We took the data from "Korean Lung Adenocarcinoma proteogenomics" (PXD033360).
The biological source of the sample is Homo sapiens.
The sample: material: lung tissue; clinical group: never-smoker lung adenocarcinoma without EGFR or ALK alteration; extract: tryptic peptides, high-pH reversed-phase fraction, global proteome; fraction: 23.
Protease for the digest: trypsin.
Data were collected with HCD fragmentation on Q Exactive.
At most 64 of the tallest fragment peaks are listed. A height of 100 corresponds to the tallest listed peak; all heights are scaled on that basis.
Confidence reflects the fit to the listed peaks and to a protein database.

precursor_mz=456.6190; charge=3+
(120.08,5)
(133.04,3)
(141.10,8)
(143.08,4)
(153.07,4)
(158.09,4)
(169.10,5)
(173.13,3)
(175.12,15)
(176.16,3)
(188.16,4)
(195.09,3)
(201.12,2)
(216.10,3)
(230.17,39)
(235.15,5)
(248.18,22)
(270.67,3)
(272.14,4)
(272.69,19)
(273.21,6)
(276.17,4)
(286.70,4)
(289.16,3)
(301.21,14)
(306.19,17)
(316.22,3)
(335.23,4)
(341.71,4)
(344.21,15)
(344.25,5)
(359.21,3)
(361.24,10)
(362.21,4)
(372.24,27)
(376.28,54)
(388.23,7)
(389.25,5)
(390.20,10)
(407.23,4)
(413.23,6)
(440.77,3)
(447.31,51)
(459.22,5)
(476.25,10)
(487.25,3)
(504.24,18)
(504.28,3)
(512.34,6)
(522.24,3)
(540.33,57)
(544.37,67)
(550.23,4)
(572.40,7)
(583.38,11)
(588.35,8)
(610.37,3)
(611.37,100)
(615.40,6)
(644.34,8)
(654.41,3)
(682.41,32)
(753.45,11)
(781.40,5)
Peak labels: y1 +K[TMT6plex] = 376.28 | y2 +A = 447.31 | y3 +P = 544.37 | y3++ = 272.69 | y4 +A = 615.40 | b1 +[TMT6plex]-A = 301.21 | b2 +A = 372.24 | b4 +PA = 540.33 | b5 +A = 611.37 | b6 +A = 682.41 | b7 +A = 753.45 | a1 = 273.21 | a2 = 344.25 | a4 = 512.34 | a5 = 583.38 | a6 = 654.41 | int AP-CO = 141.10 | int AA = 143.08 | int AP = 169.10 | cleaved tag = 230.17
Peptide matches:
1. [TMT6plex]-AAPAAAAAPAK[TMT6plex] [firm]
Modifications: a TMT 6/10/11-plex tag on the N-terminus and a TMT 6/10/11-plex tag on K11
Elemental formula: C56[13C]8H108N14[15N]2O16
Theoretical neutral mass: 1366.8338 Da
Intensity explained: 67%
Backbone bonds with an ion: 9 of 10
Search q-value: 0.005
Observed mass: 1366.835 Da
Termini: one end was not made by the enzyme
Order not shown by the fragments: P3-A4